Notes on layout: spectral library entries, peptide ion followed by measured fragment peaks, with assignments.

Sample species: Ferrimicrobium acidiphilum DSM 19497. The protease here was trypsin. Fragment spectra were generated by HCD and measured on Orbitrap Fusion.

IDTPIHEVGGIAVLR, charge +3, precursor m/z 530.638
  143.118:3
  173.128:3
  173.407:4
  175.119:7 = y1
  183.112:9
  183.150:4
  201.123:23 = a2
  217.081:3 = int(DT)
  229.118:43 = b2
  267.108:5 = int(HE)
  288.203:6 = y2
  296.124:4
  330.168:7 = b3
  387.272:16 = y3
  394.700:4 = b7-H2O++
  430.240:3
  444.235:3 = b8-H2O++
  448.601:3
  449.250:5 = int(TPIH)
  458.309:44 = y4
  477.245:5 = int(PIHE)
  487.272:4
  524.633:6 = parent-H2O+++
  524.971:7 = parent-H2O+++ iso1
  525.807:56 = y10++
  546.266:3
  552.806:3
  564.278:5
  571.392:3 = y5
  576.315:6 = int(PIHEV)
  578.295:6
  582.350:8 = y11++
  587.343:6
  587.844:6
  621.875:3 = y12-H2O++
  628.414:15 = y6
  630.875:69 = y12++
  659.379:7
  672.394:8 = y13-H2O++
  675.311:3
  677.365:8 = b6
  681.400:100 = y13++
  685.436:59 = y7
  693.322:8
  716.898:4
  721.397:5
  729.907:55 = y14-H2O++
  730.408:58 = y14-H2O++ iso1
  738.913:94 = y14++
  773.393:3
  774.382:4
  784.503:37 = y8
  788.391:2 = b7-H2O
  791.404:4
  792.395:5
  806.404:3 = b7
  860.511:8
  905.479:4 = b8
  913.546:38 = y9
  1001.504:6 = b10-H2O
  1002.526:3
  1019.512:14 = b10
  1050.603:30 = y10
  1163.687:5 = y11
Estimated probability: 99%